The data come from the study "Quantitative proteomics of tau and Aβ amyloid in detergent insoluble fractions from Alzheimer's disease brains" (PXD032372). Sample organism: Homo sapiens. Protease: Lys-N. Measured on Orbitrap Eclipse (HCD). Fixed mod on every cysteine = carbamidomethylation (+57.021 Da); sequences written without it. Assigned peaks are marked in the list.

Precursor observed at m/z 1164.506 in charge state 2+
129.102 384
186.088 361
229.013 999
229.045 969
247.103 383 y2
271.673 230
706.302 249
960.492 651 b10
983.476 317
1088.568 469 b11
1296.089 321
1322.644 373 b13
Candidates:
* KVSDVTSSGVQSFDEEEGEANN | 60%
Observed mass: 2326.997 Da